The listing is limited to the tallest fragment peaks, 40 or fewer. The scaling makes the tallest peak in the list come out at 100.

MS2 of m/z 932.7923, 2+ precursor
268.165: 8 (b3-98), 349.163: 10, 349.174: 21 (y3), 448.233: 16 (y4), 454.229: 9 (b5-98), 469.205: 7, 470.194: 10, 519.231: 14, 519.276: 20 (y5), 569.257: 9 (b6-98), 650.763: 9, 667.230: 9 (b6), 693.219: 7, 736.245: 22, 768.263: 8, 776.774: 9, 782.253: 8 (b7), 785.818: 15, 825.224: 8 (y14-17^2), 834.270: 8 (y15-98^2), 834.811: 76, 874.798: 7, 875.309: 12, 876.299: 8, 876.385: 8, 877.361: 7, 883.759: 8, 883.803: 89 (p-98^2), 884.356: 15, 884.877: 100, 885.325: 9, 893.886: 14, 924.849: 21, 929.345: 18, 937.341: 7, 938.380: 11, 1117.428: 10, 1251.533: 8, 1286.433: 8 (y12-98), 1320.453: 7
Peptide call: VVS[+79.9663]DADDS[+79.9663]DS[+79.9663]DAVSDK
Confidence: 95%
PTMs: phosphorylation on S3, phosphorylation on S8 and phosphorylation on S10 | Formula: C63H104N17O42P3 | Calculated mass: 1863.5738 Da | Error: -2.0 ppm | Matched intensity: 32% | Cleavages seen: 5 of 15 | Taxon: Homo sapiens | Residues whose order the peaks leave open: V1-D6, S8-D11, S14-K16

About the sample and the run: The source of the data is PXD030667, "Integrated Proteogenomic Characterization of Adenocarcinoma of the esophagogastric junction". Species sampled: Homo sapiens. The protease used was trypsin. Recorded on autoflex.